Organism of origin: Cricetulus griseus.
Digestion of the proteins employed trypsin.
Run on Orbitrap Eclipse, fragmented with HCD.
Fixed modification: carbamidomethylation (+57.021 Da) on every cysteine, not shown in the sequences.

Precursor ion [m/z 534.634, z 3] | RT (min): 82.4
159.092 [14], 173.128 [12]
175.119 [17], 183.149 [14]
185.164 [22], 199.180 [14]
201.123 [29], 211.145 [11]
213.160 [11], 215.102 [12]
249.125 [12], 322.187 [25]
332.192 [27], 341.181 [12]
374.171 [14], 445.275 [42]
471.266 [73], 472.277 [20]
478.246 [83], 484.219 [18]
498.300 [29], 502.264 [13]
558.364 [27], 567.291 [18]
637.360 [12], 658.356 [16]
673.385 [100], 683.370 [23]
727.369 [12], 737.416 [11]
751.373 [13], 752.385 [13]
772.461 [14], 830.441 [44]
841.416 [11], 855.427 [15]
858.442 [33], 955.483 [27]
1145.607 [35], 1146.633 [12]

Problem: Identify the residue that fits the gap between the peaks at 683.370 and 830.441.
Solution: They sit 147.071 apart, and that matches phenylalanine (F) (residue mass 147.068).

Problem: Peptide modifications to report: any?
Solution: No modification to report.

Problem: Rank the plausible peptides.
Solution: GASLKPEFVDIINAK (secure)

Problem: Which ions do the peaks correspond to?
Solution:
673.385 → y6
830.441 → b8
445.275 → y4
1145.607 → y10
201.123 → y2-NH3
558.364 → y5
332.192 → y3
683.370 → b7
772.461 → y7
374.171 → int. PEF
502.264 → int. KPEF
637.360 → y11²⁺
737.416 → y13²⁺

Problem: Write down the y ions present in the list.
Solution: y3, y4, y5, y6, y7, y10, y11 and y13.